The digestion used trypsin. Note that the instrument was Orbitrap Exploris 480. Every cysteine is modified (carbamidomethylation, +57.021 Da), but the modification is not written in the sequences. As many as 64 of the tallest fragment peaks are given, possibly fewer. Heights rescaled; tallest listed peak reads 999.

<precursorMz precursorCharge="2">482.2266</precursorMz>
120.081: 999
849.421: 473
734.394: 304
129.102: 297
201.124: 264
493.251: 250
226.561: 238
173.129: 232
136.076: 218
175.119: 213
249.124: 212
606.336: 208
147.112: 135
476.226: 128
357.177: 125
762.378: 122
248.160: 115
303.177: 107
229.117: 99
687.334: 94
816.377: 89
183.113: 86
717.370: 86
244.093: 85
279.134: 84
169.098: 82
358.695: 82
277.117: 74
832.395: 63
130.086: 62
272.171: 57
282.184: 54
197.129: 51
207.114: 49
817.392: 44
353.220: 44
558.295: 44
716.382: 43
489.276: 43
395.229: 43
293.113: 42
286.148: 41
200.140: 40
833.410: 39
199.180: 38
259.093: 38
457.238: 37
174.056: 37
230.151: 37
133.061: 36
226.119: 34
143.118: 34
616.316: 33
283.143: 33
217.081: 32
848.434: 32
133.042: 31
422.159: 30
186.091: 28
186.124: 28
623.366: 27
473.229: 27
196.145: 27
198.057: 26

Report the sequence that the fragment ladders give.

The neutral mass of the precursor (m/z 482.2266, 2+) is 962.439 Da.

y ions in order from the C-terminus, measured from water plus a proton (19.018):
y1 147.112: +128.094 = K
y2 248.160: +101.048 = T
y3 395.229: +147.069 = F
y4 558.295: +163.066 = Y
y5 687.334: +129.039 = E
y6 816.377: +129.043 = E
From the final y ion to the full peptide (MH+): 147.07 = F

It matches FEEYFTK, which is 962.439 Da by calculation.

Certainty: near certain, 99%
Assignments:
120.081 immonium F
129.102 y1-18
136.076 immonium Y
249.124 a2
147.112 y1
248.160 y2
687.334 y5
816.377 y6
277.117 b2
130.086 y1-17
558.295 y4
395.229 y3
230.151 y2-18
422.159 internal EEY